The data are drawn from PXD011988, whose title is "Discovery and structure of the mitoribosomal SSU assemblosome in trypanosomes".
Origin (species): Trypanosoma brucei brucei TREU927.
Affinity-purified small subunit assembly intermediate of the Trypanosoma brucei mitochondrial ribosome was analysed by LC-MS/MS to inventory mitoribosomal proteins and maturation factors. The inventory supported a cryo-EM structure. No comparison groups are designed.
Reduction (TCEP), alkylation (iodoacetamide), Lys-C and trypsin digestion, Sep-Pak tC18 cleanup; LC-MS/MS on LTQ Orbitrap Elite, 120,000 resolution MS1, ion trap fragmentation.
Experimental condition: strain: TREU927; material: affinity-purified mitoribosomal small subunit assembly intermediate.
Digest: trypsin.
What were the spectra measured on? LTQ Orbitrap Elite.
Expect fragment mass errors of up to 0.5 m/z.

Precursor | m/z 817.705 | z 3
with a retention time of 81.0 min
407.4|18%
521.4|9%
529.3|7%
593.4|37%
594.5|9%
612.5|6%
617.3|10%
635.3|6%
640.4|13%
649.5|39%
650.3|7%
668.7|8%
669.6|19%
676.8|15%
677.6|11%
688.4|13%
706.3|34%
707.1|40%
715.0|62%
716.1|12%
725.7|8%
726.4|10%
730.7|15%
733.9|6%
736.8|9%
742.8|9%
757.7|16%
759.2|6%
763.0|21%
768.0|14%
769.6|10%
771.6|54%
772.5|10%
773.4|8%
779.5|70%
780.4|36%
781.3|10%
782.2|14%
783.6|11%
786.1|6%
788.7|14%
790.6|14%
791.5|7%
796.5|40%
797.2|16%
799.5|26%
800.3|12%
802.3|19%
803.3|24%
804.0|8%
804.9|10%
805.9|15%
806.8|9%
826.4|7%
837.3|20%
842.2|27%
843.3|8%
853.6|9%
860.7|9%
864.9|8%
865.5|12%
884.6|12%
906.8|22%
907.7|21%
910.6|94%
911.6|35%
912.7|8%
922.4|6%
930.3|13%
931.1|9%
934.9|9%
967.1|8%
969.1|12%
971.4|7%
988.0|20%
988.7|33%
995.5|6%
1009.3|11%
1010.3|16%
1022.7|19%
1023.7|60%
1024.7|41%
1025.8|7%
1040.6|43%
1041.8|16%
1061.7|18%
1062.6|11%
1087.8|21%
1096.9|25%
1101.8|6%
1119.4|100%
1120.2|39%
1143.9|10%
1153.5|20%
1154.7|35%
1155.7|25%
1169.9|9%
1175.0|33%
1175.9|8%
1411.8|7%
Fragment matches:
* 407.4 = y_3
* 593.4 = y_4
* 594.5 = y_4 iso1
* 640.4 = b_5 or b_10-H2O++
* 649.5 = b_10++
* 706.3 = y_10++
* 715.0 = b_11++
* 771.6 = b_12++
* 779.5 = y_5
* 780.4 = y_5 iso1
* 842.2 = y_12++
* 906.8 = y_13++
* 910.6 = y_6
* 911.6 = y_6 iso1
* 930.3 = b_14++
* 988.0 = y_14++
* 1023.7 = y_7
* 1024.7 = y_7 iso1
* 1040.6 = b_8
* 1041.8 = b_8 iso1
* 1061.7 = y_15++
* 1096.9 = b_16++
* 1119.4 = y_16++
* 1153.5 = b_17++
* 1154.7 = y_8
* 1155.7 = y_8 iso1
* 1169.9 = y_17++
* 1411.8 = y_10
Assignment: LTDM(+15.99)YERDPC(+57.02)MLMWWFLK [confident]
PTMs: oxidation on M4 and carbamidomethylation on C10 | Formula: C112H163N25O29S4 | Theoretical neutral mass: 2450.0931 Da | Protein: 50S ribosomal protein L13, putative (Tb04.5E12.380, Q580D5) | Residues: 118-135 | Protein's organism: Trypanosoma brucei